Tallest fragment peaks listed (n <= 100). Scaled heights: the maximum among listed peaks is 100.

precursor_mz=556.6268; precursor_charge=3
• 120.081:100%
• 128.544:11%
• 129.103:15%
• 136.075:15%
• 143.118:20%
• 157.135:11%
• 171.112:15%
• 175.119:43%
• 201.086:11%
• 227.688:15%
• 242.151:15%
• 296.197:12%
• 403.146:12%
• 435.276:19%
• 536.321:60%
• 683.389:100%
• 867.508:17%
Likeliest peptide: VASAEDVEAIFTFLR, probability 0.90
Formula: C76H118N18O24
Calculated mass: 1666.8566 Da
Error: +1.2 ppm
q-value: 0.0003
Protein match: Transcriptional regulator CarD (carD, Q1D0R2)
Neutral mass: 1666.859 Da
Order not shown by the fragments: V1-A2, S3-E8, A9-I10, F13-L14
Fragment annotation: 175.119 -> y1; 435.276 -> y3; 536.321 -> y4; 683.389 -> y5; 867.508 -> y7; 171.112 -> b2; 143.118 -> a2; 201.086 -> internal AE; 403.146 -> internal SAED; 120.081 -> imm. F

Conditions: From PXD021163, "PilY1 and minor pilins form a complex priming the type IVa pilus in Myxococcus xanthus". The sample comes from Myxococcus xanthus DK 1622. Recorded for this sample: strain: DK1622 derivative. The protease here was trypsin. Source instrument: Q Exactive.